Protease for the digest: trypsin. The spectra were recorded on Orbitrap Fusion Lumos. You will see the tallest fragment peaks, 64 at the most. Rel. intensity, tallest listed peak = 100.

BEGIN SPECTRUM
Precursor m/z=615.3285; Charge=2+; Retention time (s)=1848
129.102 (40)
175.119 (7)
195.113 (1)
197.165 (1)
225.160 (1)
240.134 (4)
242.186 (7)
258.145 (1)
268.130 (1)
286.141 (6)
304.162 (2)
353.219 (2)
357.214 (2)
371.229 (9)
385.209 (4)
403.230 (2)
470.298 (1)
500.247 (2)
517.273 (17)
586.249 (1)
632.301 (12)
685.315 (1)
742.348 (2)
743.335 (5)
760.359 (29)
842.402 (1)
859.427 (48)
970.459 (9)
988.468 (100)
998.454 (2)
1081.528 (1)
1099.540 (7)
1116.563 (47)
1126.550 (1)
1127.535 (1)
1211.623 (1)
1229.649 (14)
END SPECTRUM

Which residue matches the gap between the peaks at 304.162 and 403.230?
Spacing 99.068 -> valine (V), residue mass 99.068.

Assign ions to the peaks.
y(1) +R (175.119); y(2) +E (304.162); y(3) +V (403.230); y(4) +N (517.273); y(5) +D (632.301); y(6) +Q (760.359); y(7) +V (859.427); y(8) +E (988.468); y(9) +K (1116.563); b(2) +IK (242.186); b(3) +E (371.229); b(4) +V (470.298); y(4)-NH3 (500.247); y(6)-H2O (742.348); y(6)-NH3 (743.335); y(7)-NH3 (842.402); y(8)-H2O (970.459); y(9)-NH3 (1099.540); b(2)-NH3 (225.160); b(3)-H2O (353.219); precursor (1229.649); internal KE-H2O (240.134); internal KE (258.145); internal KEV (357.214)

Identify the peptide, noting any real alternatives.
IKEVQDNVER
Reliability: 99%

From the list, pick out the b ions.
b2, b3 and b4.

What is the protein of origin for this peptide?
Uncharacterized protein (g.39059, A0A1B6EJ08, Cuerna arida), residues 170 to 179; the same sequence is also encoded elsewhere (other genes: 1).